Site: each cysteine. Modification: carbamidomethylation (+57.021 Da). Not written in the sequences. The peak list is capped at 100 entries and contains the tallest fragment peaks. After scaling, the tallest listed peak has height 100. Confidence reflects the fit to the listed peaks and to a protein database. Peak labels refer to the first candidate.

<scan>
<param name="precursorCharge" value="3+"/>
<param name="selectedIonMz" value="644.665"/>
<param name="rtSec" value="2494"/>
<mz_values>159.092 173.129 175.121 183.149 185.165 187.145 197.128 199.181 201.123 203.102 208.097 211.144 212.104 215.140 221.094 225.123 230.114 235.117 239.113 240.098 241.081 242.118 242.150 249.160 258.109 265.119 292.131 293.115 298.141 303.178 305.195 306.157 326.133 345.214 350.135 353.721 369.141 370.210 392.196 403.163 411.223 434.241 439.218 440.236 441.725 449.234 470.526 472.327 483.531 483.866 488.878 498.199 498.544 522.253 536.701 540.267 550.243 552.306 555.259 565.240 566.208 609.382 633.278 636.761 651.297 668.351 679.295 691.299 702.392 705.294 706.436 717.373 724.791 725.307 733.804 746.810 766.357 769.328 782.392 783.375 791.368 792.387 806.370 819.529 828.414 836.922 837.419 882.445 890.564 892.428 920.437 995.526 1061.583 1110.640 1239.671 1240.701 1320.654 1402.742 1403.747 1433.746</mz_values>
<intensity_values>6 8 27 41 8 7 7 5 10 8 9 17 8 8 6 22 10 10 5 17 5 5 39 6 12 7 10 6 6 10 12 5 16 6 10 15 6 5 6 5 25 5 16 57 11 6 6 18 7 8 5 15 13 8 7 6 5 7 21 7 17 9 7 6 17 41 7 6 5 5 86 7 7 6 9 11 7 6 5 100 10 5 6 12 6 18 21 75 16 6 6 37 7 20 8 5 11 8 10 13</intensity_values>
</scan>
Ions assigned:
175.12 → y1 +R
303.18 → y2 +Q
440.24 → y3 +H
555.26 → y4 +D
668.35 → y5 +L
783.38 → y6 +D
392.20 → y6(2+)
882.45 → y7 +V
441.73 → y7(2+)
995.53 → y8 +L
1320.65 → y11 +D(-h2o)DL
1433.75 → y12 +L
717.37 → y12(2+)
242.15 → b2 +LQ
370.21 → b3 +Q
766.36 → y6-NH3
836.92 → y14-H2O(2+)
837.42 → y14-NH3(2+)
225.12 → b2-NH3
806.37 → b7-H2O
920.44 → b8-NH3
230.11 → int. QE-CO
240.10 → int. QE-H2O
258.11 → int. QE
326.13 → int. LD(-h2o)D
439.22 → int. LD(-h2o)DL
Peptide matches:
1) LQQELD(-h2o)DLLVDLDHQR - about even
2) LQQELDD(-h2o)LLVDLDHQR - about even
The site of the modification is ambiguous.
From protein: Myosin-9 (MYH9, P35579); Position in protein: 1418-1433

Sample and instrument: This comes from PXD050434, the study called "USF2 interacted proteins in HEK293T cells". The sample material stems from Homo sapiens. Sample details: strain: HEK293T; material: cells; genotype: overexpression of GFP-USF2; treatment: GFP-Trap pull-down (bait GFP-USF2); extract: GFP-Trap eluate. The peptides result from digestion with trypsin. For these measurements the instrument was Orbitrap Exploris 240 and fragmentation was done by HCD.